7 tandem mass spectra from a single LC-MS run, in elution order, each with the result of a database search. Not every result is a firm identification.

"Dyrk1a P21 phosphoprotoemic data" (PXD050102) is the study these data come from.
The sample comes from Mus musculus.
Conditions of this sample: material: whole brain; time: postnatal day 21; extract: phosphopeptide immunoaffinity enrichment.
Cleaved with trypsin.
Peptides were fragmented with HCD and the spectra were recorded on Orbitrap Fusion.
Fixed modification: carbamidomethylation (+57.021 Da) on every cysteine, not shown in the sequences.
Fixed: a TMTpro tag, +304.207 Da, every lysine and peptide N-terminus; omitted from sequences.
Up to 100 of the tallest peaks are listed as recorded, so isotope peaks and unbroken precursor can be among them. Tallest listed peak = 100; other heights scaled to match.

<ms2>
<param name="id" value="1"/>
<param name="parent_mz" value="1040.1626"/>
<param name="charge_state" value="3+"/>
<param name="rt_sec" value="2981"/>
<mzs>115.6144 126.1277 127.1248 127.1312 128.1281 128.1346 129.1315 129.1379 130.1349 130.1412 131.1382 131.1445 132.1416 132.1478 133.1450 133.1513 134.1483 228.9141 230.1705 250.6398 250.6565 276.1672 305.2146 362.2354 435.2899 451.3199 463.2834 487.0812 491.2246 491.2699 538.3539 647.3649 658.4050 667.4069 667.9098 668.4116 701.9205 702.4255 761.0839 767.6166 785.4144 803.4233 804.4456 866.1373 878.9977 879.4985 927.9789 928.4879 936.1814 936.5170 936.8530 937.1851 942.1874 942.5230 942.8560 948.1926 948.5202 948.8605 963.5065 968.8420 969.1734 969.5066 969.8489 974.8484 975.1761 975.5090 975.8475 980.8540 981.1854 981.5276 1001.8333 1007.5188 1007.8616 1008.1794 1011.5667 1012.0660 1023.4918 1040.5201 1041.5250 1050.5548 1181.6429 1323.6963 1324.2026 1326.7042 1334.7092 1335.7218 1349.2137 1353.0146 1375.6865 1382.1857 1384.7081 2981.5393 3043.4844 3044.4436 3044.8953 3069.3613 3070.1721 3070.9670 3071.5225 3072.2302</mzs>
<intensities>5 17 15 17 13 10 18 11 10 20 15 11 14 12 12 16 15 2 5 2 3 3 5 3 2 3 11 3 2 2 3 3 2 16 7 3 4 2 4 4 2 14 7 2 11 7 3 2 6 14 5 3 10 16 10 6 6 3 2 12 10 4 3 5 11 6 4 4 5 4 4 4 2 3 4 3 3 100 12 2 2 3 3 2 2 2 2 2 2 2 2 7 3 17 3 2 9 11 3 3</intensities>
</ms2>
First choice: GTPSSS[Phospho]PVS[Phospho]PQES[Phospho]PKHESK
Probability: 0.98
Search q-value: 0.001
Protein: Sorbin and SH3 domain-containing protein 1 (Sorbs1, Q62417)
Position in protein: 50-68
Order not fixed by the main ion series: P3-S4, S5-S9, P10-K15, H16-E17
Ion assignments:
m/z 126.1277: reporter
m/z 127.1248: reporter
m/z 127.1312: reporter
m/z 128.1281: reporter
m/z 128.1346: reporter
m/z 129.1315: reporter
m/z 129.1379: reporter
m/z 130.1349: reporter
m/z 130.1412: reporter
m/z 131.1382: reporter
m/z 131.1445: reporter
m/z 132.1416: reporter
m/z 132.1478: reporter
m/z 133.1450: reporter
m/z 133.1513: reporter
m/z 134.1483: reporter
m/z 305.2146: tag ion
m/z 362.2354: b1
m/z 435.2899: a2
m/z 451.3199: y1
m/z 463.2834: b2
m/z 538.3539: y2
m/z 647.3649: b4
m/z 658.4050: y6-H2O^2+
m/z 701.9205: y7-H3PO4^2+
m/z 702.4255: y7-H3PO4^2+ 13C
m/z 803.4233: b6-H3PO4
m/z 804.4456: y4
m/z 878.9977: y10-H3PO4^2+
m/z 879.4985: y10-H3PO4^2+ 13C
m/z 927.9789: y10^2+
m/z 928.4879: y10^2+ 13C
m/z 1007.5188: prec-H3PO4^3+
m/z 1007.8616: prec-H3PO4^3+ 13C

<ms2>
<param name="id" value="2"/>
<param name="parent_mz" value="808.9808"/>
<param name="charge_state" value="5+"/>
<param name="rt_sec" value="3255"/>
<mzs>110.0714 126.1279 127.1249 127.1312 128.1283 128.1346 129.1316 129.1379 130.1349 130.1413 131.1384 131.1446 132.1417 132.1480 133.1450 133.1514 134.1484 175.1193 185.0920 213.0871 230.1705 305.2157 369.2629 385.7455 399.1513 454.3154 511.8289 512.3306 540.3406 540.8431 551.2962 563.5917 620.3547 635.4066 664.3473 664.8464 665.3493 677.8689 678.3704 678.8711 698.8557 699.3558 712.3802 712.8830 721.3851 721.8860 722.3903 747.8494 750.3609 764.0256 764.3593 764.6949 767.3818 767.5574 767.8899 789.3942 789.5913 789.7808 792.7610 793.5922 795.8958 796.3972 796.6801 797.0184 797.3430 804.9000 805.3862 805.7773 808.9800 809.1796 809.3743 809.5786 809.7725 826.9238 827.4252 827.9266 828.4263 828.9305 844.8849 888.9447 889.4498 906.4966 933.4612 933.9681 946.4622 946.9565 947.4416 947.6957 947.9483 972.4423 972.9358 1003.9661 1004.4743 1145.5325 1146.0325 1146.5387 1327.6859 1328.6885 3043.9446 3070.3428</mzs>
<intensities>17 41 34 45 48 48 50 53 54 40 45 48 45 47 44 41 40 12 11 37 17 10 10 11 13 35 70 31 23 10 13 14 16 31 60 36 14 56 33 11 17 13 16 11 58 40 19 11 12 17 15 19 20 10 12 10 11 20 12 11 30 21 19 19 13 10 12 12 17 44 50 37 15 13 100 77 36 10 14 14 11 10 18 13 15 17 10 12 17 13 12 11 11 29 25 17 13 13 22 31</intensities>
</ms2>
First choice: KGLN[Deamidated]GCDSPDPDADDSVGHS[Phospho]PESEDKYR
Probability: 0.90
Protein: Myocyte-specific enhancer factor 2C (Mef2c, Q8CFN5)
Position in protein: 91-118
Order not fixed by the main ion series: G2-L3, P9-D10, P11-D12, A13-V17, G18-H19, P21-E22, S23-D25, K26-Y27
Ion assignments:
m/z 110.0714: immonium H
m/z 126.1279: reporter
m/z 127.1249: reporter
m/z 127.1312: reporter
m/z 128.1283: reporter
m/z 128.1346: reporter
m/z 129.1316: reporter
m/z 129.1379: reporter
m/z 130.1349: reporter
m/z 130.1413: reporter
m/z 131.1384: reporter
m/z 131.1446: reporter
m/z 132.1417: reporter
m/z 132.1480: reporter
m/z 133.1450: reporter
m/z 133.1514: reporter
m/z 134.1484: reporter
m/z 175.1193: y1
m/z 185.0920: SP internal
m/z 213.0871: PD internal
m/z 305.2157: tag ion
m/z 369.2629: b1^2+
m/z 385.7455: y3^2+
m/z 399.1513: DPDA internal
m/z 454.3154: b3^2+
m/z 511.8289: b4^2+
m/z 512.3306: b4^2+ 13C
m/z 540.3406: b5^2+
m/z 540.8431: b5^2+ 13C
m/z 551.2962: y6^2+
m/z 563.5917: y11^3+
m/z 620.3547: b6^2+
m/z 664.3473: y8^2+
m/z 664.8464: y8^2+ 13C
m/z 665.3493: y8^2+ 13C2
m/z 677.8689: b7^2+
m/z 678.3704: b7^2+ 13C
m/z 678.8711: b7^2+ 13C2
m/z 698.8557: y9-H3PO4^2+
m/z 699.3558: y9-H3PO4^2+ 13C
m/z 712.3802: b8-H2O^2+
m/z 712.8830: b8-H2O^2+ 13C
m/z 721.3851: b8^2+
m/z 721.8860: b8^2+ 13C
m/z 722.3903: b8^2+ 13C2
m/z 747.8494: y9^2+
m/z 767.3818: y10-H3PO4^2+
m/z 767.8899: y10-H3PO4^2+ 13C
m/z 789.3942: prec-H3PO4^5+
m/z 789.5913: prec-H3PO4^5+ 13C
m/z 795.8958: y11-H3PO4^2+
m/z 796.3972: y11-H3PO4^2+ 13C
m/z 796.6801: y18^3+
m/z 797.0184: y18^3+ 13C
m/z 805.3862: prec-H2O^5+
m/z 808.9800: prec^5+
m/z 809.1796: prec^5+ 13C
m/z 809.3743: prec^5+ 13C2
m/z 809.5786: prec^5+ 13C3
m/z 827.4252: b10^2+
m/z 827.9266: b10^2+ 13C
m/z 828.4263: b10^2+ 13C2
m/z 828.9305: b10^2+ 13C3
m/z 844.8849: y11^2+
m/z 888.9447: y13-H3PO4^2+
m/z 889.4498: y13-H3PO4^2+ 13C
m/z 933.4612: b12^2+
m/z 933.9681: b12^2+ 13C
m/z 946.4622: y14-H3PO4^2+
m/z 946.9565: y14-H3PO4^2+ 13C
m/z 1003.9661: y15-H3PO4^2+
m/z 1004.4743: y15-H3PO4^2+ 13C
m/z 1145.5325: y18-H3PO4^2+
m/z 1146.0325: y18-H3PO4^2+ 13C
m/z 1146.5387: y18-H3PO4^2+ 13C2
m/z 1327.6859: y8
m/z 1328.6885: y8 13C

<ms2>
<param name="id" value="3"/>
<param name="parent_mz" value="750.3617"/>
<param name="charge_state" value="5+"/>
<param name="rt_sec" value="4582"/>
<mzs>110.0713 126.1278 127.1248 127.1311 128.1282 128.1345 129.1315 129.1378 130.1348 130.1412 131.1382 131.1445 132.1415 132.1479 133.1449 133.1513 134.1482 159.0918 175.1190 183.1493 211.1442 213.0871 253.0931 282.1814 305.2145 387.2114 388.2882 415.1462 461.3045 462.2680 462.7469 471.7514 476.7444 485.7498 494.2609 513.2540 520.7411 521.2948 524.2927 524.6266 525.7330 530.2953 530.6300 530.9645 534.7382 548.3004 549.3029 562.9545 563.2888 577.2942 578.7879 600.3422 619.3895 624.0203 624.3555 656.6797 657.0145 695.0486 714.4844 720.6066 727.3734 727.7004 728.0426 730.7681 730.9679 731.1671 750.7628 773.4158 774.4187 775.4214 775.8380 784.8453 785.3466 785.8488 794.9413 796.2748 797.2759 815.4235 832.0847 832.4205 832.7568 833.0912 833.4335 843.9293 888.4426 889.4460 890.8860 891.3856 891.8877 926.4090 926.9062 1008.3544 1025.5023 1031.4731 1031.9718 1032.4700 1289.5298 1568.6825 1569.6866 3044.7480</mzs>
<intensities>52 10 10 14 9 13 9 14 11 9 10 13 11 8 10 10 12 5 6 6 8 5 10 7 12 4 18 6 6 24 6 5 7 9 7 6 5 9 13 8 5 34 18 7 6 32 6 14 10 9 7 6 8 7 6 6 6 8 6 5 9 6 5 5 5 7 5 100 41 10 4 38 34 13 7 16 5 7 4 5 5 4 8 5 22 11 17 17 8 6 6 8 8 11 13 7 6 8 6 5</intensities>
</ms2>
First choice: SSS[Phospho]PTSHWKPLAPDPSDDEHDPVDSISR
Probability: 0.75
Runners-up: SS[Phospho]SPTSHWKPLAPDPSDDEHDPVDSISR (prob. 0.20)
The site of the modification is ambiguous.
Protein: Unconventional myosin-XVIIIa (Myo18a, Q9JMH9)
Position in protein: 2001-2028
Ion assignments under the best match:
m/z 110.0713: immonium H
m/z 126.1278: reporter
m/z 127.1248: reporter
m/z 127.1311: reporter
m/z 128.1282: reporter
m/z 128.1345: reporter
m/z 129.1315: reporter
m/z 129.1378: reporter
m/z 130.1348: reporter
m/z 130.1412: reporter
m/z 131.1382: reporter
m/z 131.1445: reporter
m/z 132.1415: reporter
m/z 132.1479: reporter
m/z 133.1449: reporter
m/z 133.1513: reporter
m/z 134.1482: reporter
m/z 159.0918: immonium W
m/z 175.1190: y1
m/z 183.1493: PL-CO internal
m/z 211.1442: PL internal
m/z 213.0871: PD internal
m/z 253.0931: HD internal
m/z 282.1814: PLA internal
m/z 305.2145: tag ion
m/z 387.2114: y7^2+
m/z 415.1462: DPSD internal
m/z 462.2680: y4
m/z 485.7498: b7-H3PO4^2+
m/z 494.2609: PLAPD internal
m/z 513.2540: y9^2+
m/z 525.7330: b7-H2O^2+
m/z 534.7382: b7^2+
m/z 548.3004: b3-H3PO4
m/z 549.3029: b3-H3PO4 13C
m/z 562.9545: b9^3+
m/z 563.2888: b9^3+ 13C
m/z 577.2942: y5
m/z 578.7879: b8-H3PO4^2+
m/z 619.3895: WK internal
m/z 656.6797: b12^3+
m/z 657.0145: b12^3+ 13C
m/z 714.4844: KPLA internal
m/z 727.3734: b14^3+
m/z 730.7681: prec-H3PO4^5+
m/z 730.9679: prec-H3PO4^5+ 13C
m/z 731.1671: prec-H3PO4^5+ 13C2
m/z 773.4158: y7
m/z 774.4187: y7 13C
m/z 775.4214: y7 13C2
m/z 775.8380: y14-H2O^2+
m/z 784.8453: y14^2+
m/z 785.3466: y14^2+ 13C
m/z 785.8488: y14^2+ 13C2
m/z 794.9413: b9-H3PO4^2+
m/z 832.0847: y20^3+
m/z 832.4205: y20^3+ 13C
m/z 832.7568: y20^3+ 13C2
m/z 833.0912: y20^3+ 13C3
m/z 833.4335: b6-H3PO4
m/z 843.9293: b9^2+
m/z 888.4426: y8
m/z 889.4460: y8 13C
m/z 890.8860: y16^2+
m/z 891.3856: y16^2+ 13C
m/z 891.8877: y16^2+ 13C2
m/z 926.4090: y17^2+
m/z 926.9062: y17^2+ 13C
m/z 1025.5023: y9
m/z 1031.4731: y19^2+
m/z 1031.9718: y19^2+ 13C
m/z 1032.4700: y19^2+ 13C2
m/z 1568.6825: y14
m/z 1569.6866: y14 13C

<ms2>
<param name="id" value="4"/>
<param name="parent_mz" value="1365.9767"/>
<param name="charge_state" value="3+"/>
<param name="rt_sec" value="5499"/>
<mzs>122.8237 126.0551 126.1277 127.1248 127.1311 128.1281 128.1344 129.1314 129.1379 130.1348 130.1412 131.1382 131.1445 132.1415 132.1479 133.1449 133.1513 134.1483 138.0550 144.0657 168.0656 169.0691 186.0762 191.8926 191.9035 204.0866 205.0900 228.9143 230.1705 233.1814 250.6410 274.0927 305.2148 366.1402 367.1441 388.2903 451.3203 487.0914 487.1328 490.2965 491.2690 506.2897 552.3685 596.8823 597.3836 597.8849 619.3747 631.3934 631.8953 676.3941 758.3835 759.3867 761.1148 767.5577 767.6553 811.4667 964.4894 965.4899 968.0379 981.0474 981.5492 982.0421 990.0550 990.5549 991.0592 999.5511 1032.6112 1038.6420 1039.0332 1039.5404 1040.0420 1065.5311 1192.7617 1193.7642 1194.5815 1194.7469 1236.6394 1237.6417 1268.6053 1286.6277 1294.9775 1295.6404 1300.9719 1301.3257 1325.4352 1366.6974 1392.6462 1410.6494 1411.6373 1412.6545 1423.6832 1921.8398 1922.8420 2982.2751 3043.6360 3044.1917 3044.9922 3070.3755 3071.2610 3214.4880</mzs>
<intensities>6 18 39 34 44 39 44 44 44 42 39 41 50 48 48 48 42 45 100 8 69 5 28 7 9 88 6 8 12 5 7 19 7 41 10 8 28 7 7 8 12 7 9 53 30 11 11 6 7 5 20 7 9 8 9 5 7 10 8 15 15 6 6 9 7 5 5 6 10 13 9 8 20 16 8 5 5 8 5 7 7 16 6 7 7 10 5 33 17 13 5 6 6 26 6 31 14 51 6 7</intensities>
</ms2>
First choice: GGSLGCQTETDPDTQS[Phospho]PPYMGATS[Phospho]PPKDK isolated at M+1
Probability: 0.85
Runners-up: GGSLGCQTETDPDT[Phospho]QSPPYMGATS[Phospho]PPKDK isolated at M+1 (prob. 0.10)
The site of the modification is ambiguous.
Protein: Protein piccolo (Pclo, Q9QYX7)
Position in protein: 3491-3519
Order not fixed by the main ion series: G1-S3, C6-Q7, P12-S16, P17-S24, P25-D28
Ion assignments under the best match:
m/z 126.1277: reporter
m/z 127.1248: reporter
m/z 127.1311: reporter
m/z 128.1281: reporter
m/z 128.1344: reporter
m/z 129.1314: reporter
m/z 129.1379: reporter
m/z 130.1348: reporter
m/z 130.1412: reporter
m/z 131.1382: reporter
m/z 131.1445: reporter
m/z 132.1415: reporter
m/z 132.1479: reporter
m/z 133.1449: reporter
m/z 133.1513: reporter
m/z 134.1483: reporter
m/z 305.2148: tag ion
m/z 451.3203: y1
m/z 506.2897: b3
m/z 596.8823: y5^2+
m/z 597.3836: y5^2+ 13C
m/z 597.8849: y5^2+ 13C2
m/z 619.3747: b4
m/z 631.3934: y6-H3PO4^2+
m/z 631.8953: y6-H3PO4^2+ 13C
m/z 676.3941: b5
m/z 811.4667: y10-H3PO4^2+
m/z 964.4894: b7
m/z 965.4899: b7 13C
m/z 990.0550: y13-H3PO4^2+
m/z 990.5549: y13-H3PO4^2+ 13C
m/z 991.0592: y13-H3PO4^2+ 13C2
m/z 1039.0332: y13^2+
m/z 1039.5404: y13^2+ 13C
m/z 1040.0420: y13^2+ 13C2
m/z 1065.5311: b8
m/z 1192.7617: y5
m/z 1193.7642: y5 13C
m/z 1194.5815: b9
m/z 1295.6404: b10
m/z 1392.6462: b11-H2O
m/z 1410.6494: b11

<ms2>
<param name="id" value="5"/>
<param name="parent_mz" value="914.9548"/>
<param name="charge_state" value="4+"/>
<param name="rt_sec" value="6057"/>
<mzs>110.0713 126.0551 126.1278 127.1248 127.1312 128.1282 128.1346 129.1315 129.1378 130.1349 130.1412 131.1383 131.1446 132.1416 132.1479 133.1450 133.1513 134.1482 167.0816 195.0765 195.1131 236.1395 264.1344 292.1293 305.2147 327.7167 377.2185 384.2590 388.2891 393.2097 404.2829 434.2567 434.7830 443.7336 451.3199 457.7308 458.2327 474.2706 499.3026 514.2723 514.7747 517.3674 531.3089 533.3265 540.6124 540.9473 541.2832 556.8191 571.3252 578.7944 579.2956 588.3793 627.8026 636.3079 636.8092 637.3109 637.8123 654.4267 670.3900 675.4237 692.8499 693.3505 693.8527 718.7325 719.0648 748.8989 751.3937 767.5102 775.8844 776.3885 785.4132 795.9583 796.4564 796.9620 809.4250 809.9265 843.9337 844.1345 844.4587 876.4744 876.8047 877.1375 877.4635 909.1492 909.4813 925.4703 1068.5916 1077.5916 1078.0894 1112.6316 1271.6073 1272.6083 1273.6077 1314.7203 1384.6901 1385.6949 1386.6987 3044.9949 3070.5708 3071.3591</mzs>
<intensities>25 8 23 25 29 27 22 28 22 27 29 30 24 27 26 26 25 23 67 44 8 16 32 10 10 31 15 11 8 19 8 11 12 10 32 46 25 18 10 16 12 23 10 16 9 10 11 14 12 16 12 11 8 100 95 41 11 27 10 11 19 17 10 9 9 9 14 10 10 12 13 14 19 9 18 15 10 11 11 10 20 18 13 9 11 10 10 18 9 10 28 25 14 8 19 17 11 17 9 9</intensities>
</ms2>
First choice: VLHITENGPTEVDYS[Phospho]PSDIQDSSLSHK
Probability: 0.98
Protein: Microtubule-associated protein 1B (Map1b, P14873)
Position in protein: 1672-1698
Order not fixed by the main ion series: N7-S15, P16-Q20, D21-S25
Ion assignments:
m/z 110.0713: immonium H
m/z 126.1278: reporter
m/z 127.1248: reporter
m/z 127.1312: reporter
m/z 128.1282: reporter
m/z 128.1346: reporter
m/z 129.1315: reporter
m/z 129.1378: reporter
m/z 130.1349: reporter
m/z 130.1412: reporter
m/z 131.1383: reporter
m/z 131.1446: reporter
m/z 132.1416: reporter
m/z 132.1479: reporter
m/z 133.1450: reporter
m/z 133.1513: reporter
m/z 134.1482: reporter
m/z 305.2147: tag ion
m/z 327.7167: b3^2+
m/z 384.2590: b4^2+
m/z 404.2829: b1
m/z 434.7830: b5^2+
m/z 451.3199: y1
m/z 499.3026: b6^2+
m/z 517.3674: b2
m/z 588.3793: y2
m/z 654.4267: b3
m/z 767.5102: b4
m/z 809.4250: y12^2+
m/z 809.9265: y12^2+ 13C
m/z 843.9337: y13-H3PO4^2+
m/z 925.4703: y14-H3PO4^2+
m/z 1077.5916: y7

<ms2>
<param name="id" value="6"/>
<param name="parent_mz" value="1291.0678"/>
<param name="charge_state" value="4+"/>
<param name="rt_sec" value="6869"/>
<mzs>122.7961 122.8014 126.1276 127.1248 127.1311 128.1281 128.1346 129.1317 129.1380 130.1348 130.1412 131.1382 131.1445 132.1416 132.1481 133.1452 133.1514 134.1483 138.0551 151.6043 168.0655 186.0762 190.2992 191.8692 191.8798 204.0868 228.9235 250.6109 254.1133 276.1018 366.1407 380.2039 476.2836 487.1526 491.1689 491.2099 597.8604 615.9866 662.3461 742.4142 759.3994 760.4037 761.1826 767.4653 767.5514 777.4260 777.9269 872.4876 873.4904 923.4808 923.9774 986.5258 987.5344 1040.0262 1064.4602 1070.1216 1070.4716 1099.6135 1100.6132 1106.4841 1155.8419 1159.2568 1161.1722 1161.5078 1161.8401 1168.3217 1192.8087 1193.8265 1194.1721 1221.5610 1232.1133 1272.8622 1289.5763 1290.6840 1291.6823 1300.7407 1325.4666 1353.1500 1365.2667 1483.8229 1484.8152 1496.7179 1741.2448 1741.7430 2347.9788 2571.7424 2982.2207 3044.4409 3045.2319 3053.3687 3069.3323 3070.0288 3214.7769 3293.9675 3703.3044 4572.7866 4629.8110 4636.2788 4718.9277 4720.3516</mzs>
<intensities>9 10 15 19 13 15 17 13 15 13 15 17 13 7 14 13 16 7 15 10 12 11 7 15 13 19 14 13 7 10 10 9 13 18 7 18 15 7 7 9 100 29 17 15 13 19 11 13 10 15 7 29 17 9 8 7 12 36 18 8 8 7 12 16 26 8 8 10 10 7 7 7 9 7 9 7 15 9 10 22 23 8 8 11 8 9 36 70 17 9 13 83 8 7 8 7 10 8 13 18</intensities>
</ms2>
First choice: RGEKDETEYEYS[Phospho]GS[Phospho]EEEEEENDSGEPSSILNLPGESTLR isolated at M+2
Probability: 0.20
Runners-up: RGEKDETEYEYSGS[Phospho]EEEEEENDS[Phospho]GEPSSILNLPGESTLR isolated at M+2 (prob. 0.20); RGEKDETEYEYS[Phospho]GSEEEEEENDS[Phospho]GEPSSILNLPGESTLR isolated at M+2 (prob. 0.15); RGEKDETEYEY[Phospho]SGS[Phospho]EEEEEENDSGEPSSILNLPGESTLR isolated at M+2 (prob. 0.10); something unlisted (prob. 0.35)
The site of the modification is ambiguous.
Ion assignments under the best match:
m/z 126.1276: reporter
m/z 127.1248: reporter
m/z 127.1311: reporter
m/z 128.1281: reporter
m/z 128.1346: reporter
m/z 129.1317: reporter
m/z 129.1380: reporter
m/z 130.1348: reporter
m/z 130.1412: reporter
m/z 131.1382: reporter
m/z 131.1445: reporter
m/z 132.1416: reporter
m/z 132.1481: reporter
m/z 133.1452: reporter
m/z 133.1514: reporter
m/z 134.1483: reporter
m/z 380.2039: y7^2+
m/z 476.2836: y4
m/z 597.8604: b5^2+
m/z 615.9866: b10^3+
m/z 662.3461: y6
m/z 742.4142: y14^2+
m/z 759.3994: y7
m/z 760.4037: y7 13C
m/z 777.4260: b8^2+
m/z 777.9269: b8^2+ 13C
m/z 872.4876: y8
m/z 873.4904: y8 13C
m/z 923.4808: b10^2+
m/z 923.9774: b10^2+ 13C
m/z 986.5258: y9
m/z 987.5344: y9 13C
m/z 1099.6135: y10
m/z 1100.6132: y10 13C
m/z 1483.8229: y14
m/z 1484.8152: y14 13C
m/z 3045.2319: b19

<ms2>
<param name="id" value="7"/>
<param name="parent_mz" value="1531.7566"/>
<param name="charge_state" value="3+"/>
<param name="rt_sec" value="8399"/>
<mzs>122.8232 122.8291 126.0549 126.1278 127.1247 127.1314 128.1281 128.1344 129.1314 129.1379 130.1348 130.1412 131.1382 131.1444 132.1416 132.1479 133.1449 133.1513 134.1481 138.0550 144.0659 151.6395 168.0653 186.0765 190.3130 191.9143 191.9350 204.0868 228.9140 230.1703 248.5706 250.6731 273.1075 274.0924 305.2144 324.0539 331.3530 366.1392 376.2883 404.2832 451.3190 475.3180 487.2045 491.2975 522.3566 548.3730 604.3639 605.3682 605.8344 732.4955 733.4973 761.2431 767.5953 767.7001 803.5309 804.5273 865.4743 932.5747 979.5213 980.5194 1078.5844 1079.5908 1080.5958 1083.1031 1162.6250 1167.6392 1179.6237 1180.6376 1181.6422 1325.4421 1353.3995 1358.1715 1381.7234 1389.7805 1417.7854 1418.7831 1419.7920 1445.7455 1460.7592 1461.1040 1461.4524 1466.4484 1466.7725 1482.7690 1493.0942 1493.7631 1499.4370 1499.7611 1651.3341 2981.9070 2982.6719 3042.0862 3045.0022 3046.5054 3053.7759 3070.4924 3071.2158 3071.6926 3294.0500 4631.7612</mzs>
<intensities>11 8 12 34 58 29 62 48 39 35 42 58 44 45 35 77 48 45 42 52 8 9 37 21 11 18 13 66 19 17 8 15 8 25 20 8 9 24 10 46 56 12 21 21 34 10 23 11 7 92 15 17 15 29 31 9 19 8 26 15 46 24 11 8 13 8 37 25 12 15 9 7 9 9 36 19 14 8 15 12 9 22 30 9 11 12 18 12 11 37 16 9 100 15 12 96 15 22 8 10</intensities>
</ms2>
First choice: VAEFNNVTPLS[Phospho]EEEVTSVKDMS[Phospho]PSAETEAPLAK isolated at M+1
Probability: 0.35
Runners-up: VAEFNNVTPLSEEEVTS[Phospho]VKDMS[Phospho]PSAETEAPLAK isolated at M+1 (prob. 0.35); VAEFNNVTPLSEEEVT[Phospho]SVKDMS[Phospho]PSAETEAPLAK isolated at M+1 (prob. 0.25)
The site of the modification is ambiguous.
Protein: Microtubule-associated protein 4 (Map4, P27546)
Position in protein: 496-528
Ion assignments under the best match:
m/z 126.1278: reporter
m/z 127.1247: reporter
m/z 127.1314: reporter
m/z 128.1281: reporter
m/z 128.1344: reporter
m/z 129.1314: reporter
m/z 129.1379: reporter
m/z 130.1348: reporter
m/z 130.1412: reporter
m/z 131.1382: reporter
m/z 131.1444: reporter
m/z 132.1416: reporter
m/z 132.1479: reporter
m/z 133.1449: reporter
m/z 133.1513: reporter
m/z 134.1481: reporter
m/z 305.2144: tag ion
m/z 376.2883: a1
m/z 404.2832: b1
m/z 451.3190: y1
m/z 475.3180: b2
m/z 487.2045: EEEV internal
m/z 522.3566: y2
m/z 604.3639: b3
m/z 605.3682: b3 13C
m/z 732.4955: y4
m/z 733.4973: y4 13C
m/z 803.5309: y5
m/z 804.5273: y5 13C
m/z 865.4743: b5
m/z 932.5747: y6
m/z 979.5213: b6
m/z 980.5194: b6 13C
m/z 1078.5844: b7
m/z 1079.5908: b7 13C
m/z 1080.5958: b7 13C2
m/z 1083.1031: y15-H3PO4^2+
m/z 1179.6237: b8
m/z 1381.7234: b19^2+
m/z 1389.7805: b10
m/z 1417.7854: y11
m/z 1418.7831: y11 13C
m/z 1419.7920: y11 13C2